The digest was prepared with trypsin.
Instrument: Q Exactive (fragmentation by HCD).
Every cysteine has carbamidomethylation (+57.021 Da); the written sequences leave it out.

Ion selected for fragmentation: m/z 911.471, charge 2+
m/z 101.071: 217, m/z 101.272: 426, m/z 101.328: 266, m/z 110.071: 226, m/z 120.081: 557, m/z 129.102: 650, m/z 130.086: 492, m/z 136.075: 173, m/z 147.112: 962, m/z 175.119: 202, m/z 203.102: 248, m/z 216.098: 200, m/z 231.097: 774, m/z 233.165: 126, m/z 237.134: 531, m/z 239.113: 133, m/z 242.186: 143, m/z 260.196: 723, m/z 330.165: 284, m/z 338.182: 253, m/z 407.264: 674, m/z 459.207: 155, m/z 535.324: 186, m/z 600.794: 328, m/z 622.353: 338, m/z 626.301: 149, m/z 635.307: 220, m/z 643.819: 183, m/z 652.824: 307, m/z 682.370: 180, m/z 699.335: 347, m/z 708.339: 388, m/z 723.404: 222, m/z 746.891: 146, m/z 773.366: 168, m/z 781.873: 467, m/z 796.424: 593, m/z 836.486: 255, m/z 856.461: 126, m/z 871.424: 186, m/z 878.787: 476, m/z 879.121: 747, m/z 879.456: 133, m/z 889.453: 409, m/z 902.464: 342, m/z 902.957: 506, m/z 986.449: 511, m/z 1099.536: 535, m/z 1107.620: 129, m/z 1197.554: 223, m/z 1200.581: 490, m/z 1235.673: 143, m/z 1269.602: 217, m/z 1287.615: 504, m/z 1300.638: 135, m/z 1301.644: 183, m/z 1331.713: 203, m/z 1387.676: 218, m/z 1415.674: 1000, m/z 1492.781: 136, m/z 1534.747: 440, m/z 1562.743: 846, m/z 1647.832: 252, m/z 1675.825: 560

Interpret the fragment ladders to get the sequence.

The precursor's neutral mass is 1820.927 Da, given m/z 911.471 and charge 2+.

Here is the y series, read from the C-terminus and starting from water plus a proton (19.018):
y1 147.112: +128.094 = K
y2 260.196: +113.084 = L/I
y3 407.264: +147.068 = F
y4 535.324: +128.060 = Q
y5 622.353: +87.029 = S
y6 723.404: +101.051 = T
y7 836.486: +113.082 = L/I
y9 1107.620: +271.134 = a mass that would fit D + R
y10 1235.673: +128.053 = Q
y12 1492.781: +257.108 = a mass that would fit A + W, or E + Q
Remaining mass between the last y ion and MH+: 329.15 = residues left unassigned

b ladder, starting at 1.007 for a proton, read from the N-terminus:
b2 231.097: +230.090 = a mass that would fit E + T, or M + V
b3 330.165: +99.068 = V
b4 459.207: +129.042 = E
b? 871.424: +412.217 = residues left unassigned
b? 986.449: +115.025 = D
b? 1099.536: +113.087 = L/I
b? 1200.581: +101.045 = T
b? 1287.615: +87.034 = S
b? 1415.674: +128.059 = Q
b? 1562.743: +147.069 = F
b? 1675.825: +113.082 = L/I
MH+ minus water minus the last b ion: 128.10 = K

From b 459.207, y 1235.673 and the neutral mass: 128.06 = Q
From b 871.424, y 1107.620 and the neutral mass: 156.10 = R

That gives [230.090]VEQQRDLTSQFLK; these steps do not settle the rest. Read L as L or I.

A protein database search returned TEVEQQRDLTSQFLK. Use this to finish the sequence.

230.090: TE, 230.090 by calculation
Peptide mass: 1820.927 Da (calculated).

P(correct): 99%
Identified fragments:
mz,ion
147.112,y1+
260.196,y2+
407.264,y3+
535.324,y4+
622.353,y5+
723.404,y6+
836.486,y7+
1107.620,y9+
1235.673,y10+
682.370,y11++
1492.781,y12+
746.891,y12++
796.424,y13++
231.097,b2+
330.165,b3+
459.207,b4+
871.424,b7+
986.449,b8+
1099.536,b9+
1200.581,b10+
600.794,b10++
1287.615,b11+
1415.674,b12+
708.339,b12++
1562.743,b13+
781.873,b13++
1675.825,b14+
129.102,y1-H2O+
130.086,y1-NH3+
242.186,y2-H2O+
1269.602,b11-H2O+
635.307,b11-H2O++
699.335,b12-H2O++
773.366,b13-NH3++
203.102,a2+
1387.676,a12+
1534.747,a13+
1647.832,a14+
902.464,precursor-H2O++
902.957,precursor-NH3++
216.098,int. SQ
101.071,Imm-Q
120.081,Imm-F